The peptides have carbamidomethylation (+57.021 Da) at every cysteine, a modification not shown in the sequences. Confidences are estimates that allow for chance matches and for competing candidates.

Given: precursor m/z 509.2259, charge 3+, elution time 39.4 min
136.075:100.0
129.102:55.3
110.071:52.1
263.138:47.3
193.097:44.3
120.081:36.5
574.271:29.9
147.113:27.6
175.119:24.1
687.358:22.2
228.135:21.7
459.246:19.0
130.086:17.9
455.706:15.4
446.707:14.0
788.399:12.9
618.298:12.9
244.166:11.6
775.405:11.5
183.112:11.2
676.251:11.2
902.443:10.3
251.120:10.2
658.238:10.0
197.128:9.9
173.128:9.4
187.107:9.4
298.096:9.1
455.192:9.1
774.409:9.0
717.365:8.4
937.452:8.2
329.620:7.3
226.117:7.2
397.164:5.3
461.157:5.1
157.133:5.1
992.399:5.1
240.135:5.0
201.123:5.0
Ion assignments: 175.119 -> y1, 459.246 -> y3, 574.271 -> y4, 687.358 -> y5, 937.452 -> y7, 298.096 -> b2, 461.157 -> b3, 676.251 -> b5, 658.238 -> b5-H2O, 329.620 -> b5-H2O^2+, 110.071 -> immonium H, 120.081 -> immonium F, 136.075 -> immonium Y
Call: HCYQSYLDFHR (very high, 99%)
Modifications: only the fixed ones
Formula: C68H92N20O19S
Theoretical neutral mass: 1524.6568 Da
Cleavages seen: 8 of 10
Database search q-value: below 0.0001
Observed mass: 1524.656 Da
Order not fixed by the main ion series: H1-C2, F9-H10

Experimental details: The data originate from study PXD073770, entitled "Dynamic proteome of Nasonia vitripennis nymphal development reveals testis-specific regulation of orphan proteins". This sample is of Nasonia vitripennis origin. Digested with trypsin. Tandem mass spectra were obtained on Q Exactive HF.